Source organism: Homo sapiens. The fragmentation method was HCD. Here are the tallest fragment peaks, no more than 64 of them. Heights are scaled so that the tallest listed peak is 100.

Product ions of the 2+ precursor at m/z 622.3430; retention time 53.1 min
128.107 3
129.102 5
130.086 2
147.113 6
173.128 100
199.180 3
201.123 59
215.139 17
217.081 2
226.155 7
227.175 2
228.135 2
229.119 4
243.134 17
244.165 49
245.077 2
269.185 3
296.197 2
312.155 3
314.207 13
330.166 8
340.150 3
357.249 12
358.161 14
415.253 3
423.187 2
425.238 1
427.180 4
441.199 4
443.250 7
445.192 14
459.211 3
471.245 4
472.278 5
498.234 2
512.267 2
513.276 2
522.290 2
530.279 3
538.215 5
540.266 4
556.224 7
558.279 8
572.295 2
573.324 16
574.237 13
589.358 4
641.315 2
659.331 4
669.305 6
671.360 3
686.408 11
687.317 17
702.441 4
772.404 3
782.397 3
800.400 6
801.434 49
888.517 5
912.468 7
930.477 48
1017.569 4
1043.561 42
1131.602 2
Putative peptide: SLLEDITDIPK (near certain, 99%)
Calculated mass: 1242.6707 Da
Matched intensity: 84%
Backbone bonds with an ion: 9 of 10
Species: Homo sapiens
Precursor neutral mass: 1242.671 Da
Order not fixed by the main ion series: S1-L2
Fragment ions: y1 = 147.11; y2 = 244.17; y3 = 357.25; y4 = 472.28; y5 = 573.32; y6 = 686.41; y7 = 801.43; y8 = 930.48; y9 = 1043.56; b2 = 201.12; b3 = 314.21; b4 = 443.25; b5 = 558.28; b6 = 671.36; b7 = 772.40; y1-H2O = 129.10; y1-NH3 = 130.09; y2-H2O = 226.16; y8-H2O = 912.47; y9-H2O^2 = 513.28; b3-H2O = 296.20; b4-H2O = 425.24; b5-H2O = 540.27; a2 = 173.13; a4 = 415.25; a5 = 530.28; int LL-CO = 199.18; int IT = 215.14; int TD = 217.08; int LL = 227.18; int DI = 229.12; int LE = 243.13; int ED = 245.08; int DIT-H2O = 312.16; int DIT = 330.17; int LED-H2O = 340.15; int LED = 358.16; int DITD = 445.19; int EDIT = 459.21; int LLED = 471.25